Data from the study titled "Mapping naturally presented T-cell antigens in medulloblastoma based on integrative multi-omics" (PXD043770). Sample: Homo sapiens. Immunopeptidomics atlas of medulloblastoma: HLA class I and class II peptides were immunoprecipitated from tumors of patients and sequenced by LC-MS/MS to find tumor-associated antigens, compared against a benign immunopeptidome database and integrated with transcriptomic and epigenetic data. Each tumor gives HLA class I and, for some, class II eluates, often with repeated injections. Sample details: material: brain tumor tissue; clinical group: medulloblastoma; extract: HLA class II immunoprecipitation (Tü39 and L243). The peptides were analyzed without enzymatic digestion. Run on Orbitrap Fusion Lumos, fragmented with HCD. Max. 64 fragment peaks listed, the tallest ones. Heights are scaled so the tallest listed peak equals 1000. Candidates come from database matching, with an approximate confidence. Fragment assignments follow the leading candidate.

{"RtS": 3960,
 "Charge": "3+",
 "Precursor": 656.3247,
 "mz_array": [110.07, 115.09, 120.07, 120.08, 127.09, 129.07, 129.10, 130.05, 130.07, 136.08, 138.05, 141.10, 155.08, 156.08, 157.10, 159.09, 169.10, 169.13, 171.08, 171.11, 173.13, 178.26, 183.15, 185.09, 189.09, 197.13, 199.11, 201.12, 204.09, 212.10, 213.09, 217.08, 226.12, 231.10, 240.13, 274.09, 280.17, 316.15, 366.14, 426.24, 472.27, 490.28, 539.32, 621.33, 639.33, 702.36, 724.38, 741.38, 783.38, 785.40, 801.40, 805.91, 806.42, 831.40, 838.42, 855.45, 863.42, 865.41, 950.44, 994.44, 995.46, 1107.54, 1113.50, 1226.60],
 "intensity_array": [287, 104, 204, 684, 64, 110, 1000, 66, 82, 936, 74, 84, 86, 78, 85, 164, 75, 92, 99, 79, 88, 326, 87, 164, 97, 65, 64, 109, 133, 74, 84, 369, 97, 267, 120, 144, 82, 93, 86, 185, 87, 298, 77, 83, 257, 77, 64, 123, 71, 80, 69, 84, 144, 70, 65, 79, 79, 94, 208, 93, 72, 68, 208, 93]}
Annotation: 120.07: y(1), 863.42: y(7), 950.44: y(8), 1113.50: y(9), 1226.60: y(10), 217.08: b(2), 316.15: b(3), 741.38: b(7), 231.10: y(2)-H2O, 189.09: a(2), 426.24: int PSIQ, 539.32: int PSIQI, 136.08: immonium Y
Best candidate: TDVPSIQIYSSRELEET
Certainty: probable
Modified residues: none
Theoretical neutral mass: 1965.9531 Da
Precursor error: -0.4 ppm
Explained intensity: 30%
Backbone bonds with an ion: 7 of 16
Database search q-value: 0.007
From protein: CLIP-associating protein 2 (CLASP2, O75122)
Position in protein: 75-91
Taxon: Homo sapiens
Observed mass: 1965.952 Da